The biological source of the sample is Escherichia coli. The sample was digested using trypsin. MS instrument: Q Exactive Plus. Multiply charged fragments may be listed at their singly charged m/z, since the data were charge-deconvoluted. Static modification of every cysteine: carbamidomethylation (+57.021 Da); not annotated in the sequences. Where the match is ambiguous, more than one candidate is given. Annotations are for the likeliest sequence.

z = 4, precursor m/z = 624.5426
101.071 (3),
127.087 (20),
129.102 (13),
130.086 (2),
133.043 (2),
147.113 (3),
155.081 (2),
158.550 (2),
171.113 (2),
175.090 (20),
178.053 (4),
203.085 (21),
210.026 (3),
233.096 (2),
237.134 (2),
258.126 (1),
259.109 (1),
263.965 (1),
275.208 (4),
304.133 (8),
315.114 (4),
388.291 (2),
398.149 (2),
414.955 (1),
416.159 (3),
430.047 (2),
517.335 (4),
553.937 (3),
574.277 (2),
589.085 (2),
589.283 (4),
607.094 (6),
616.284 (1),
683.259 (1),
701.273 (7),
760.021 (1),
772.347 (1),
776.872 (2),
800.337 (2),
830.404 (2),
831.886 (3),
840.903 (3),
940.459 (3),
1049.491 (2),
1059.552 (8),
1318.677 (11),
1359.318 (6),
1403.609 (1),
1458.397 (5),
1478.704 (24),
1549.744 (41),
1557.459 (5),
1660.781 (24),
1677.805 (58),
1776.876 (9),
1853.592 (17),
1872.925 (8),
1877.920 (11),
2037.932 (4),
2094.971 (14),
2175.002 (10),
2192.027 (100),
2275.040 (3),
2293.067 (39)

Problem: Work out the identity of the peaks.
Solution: 147.113 [y(1)]; 275.208 [y(2)]; 388.291 [y(3)]; 517.335 [y(4)]; 1318.677 [y(11)]; 1478.704 [y(12)]; 1549.744 [y(13)]; 1677.805 [y(14)]; 1776.876 [y(15)]; 1877.920 [y(16)]; 2094.971 [y(18)]; 2192.027 [y(19)]; 2293.067 [y(20)]; 203.085 [b(2)]; 304.133 [b(3)]; 129.102 [y(1)-H2O]; 130.086 [y(1)-NH3]; 1660.781 [y(14)-NH3]; 830.404 [y(14)-H2O^2]; 2175.002 [y(19)-NH3]; 701.273 [b(7)-H2O]; 800.337 [b(8)-H2O]; 175.090 [a(2)]; 127.087 [internal PG-CO]; 155.081 [internal PG]; 171.113 [internal GL]; 233.096 [internal MT]; 315.114 [internal PGC]; 416.159 [internal TPGC]; 101.071 [imm(Q)]; 133.043 [imm(C(cam))]

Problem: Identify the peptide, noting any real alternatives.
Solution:
#1 AMTPGCTVQACGLRDNMDELKK: confident, 99%